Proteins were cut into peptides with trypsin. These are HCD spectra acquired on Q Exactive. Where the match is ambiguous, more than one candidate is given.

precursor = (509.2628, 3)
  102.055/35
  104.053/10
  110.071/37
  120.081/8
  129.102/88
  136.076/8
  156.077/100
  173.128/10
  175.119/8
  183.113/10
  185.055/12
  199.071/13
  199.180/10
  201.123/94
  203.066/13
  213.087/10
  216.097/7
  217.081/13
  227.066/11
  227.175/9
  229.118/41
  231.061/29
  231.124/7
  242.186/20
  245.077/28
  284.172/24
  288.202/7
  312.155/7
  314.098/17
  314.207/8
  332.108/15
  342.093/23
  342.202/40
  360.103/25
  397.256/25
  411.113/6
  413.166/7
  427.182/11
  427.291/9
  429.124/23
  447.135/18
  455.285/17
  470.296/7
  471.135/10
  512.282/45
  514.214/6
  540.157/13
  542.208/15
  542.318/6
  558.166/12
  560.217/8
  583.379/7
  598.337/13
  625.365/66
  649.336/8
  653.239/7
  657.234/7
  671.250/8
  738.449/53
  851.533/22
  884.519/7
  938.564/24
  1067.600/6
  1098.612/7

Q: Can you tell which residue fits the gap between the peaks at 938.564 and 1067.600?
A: The spacing of 129.036 matches glutamate (E), whose residue mass is 129.043.

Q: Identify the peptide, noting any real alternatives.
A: VEDDESLLLDLKH, 0.99

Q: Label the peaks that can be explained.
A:
- y1, 156.077
- y2, 284.172
- y3, 397.256
- y4, 512.282
- y5, 625.365
- y6, 738.449
- y7, 851.533
- y8, 938.564
- y9, 1067.600
- y11^2, 649.336
- b2, 229.118
- b6-18, 657.234
- a2, 201.123
- int ES-18, 199.071
- int LL-28, 199.180
- int DD-28, 203.066
- int ES, 217.081
- int ED-18, 227.066
- int LL, 227.175
- int DD, 231.061
- int LK, 242.186
- int ED, 245.077
- int DES-18, 314.098
- int SLL, 314.207
- int DES, 332.108
- int EDD-18, 342.093
- int LLD, 342.202
- int EDD, 360.103
- int SLLL, 427.291
- int DDES, 447.135
- int LLLD, 455.285
- int LDLK, 470.296
- immonium E, 102.055
- immonium H, 110.071

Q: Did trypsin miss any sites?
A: Uncut after K12; total 1.

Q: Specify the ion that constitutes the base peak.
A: The peak at m/z 156.077 belongs to y1, i.e. the last residue (H), charge 1+.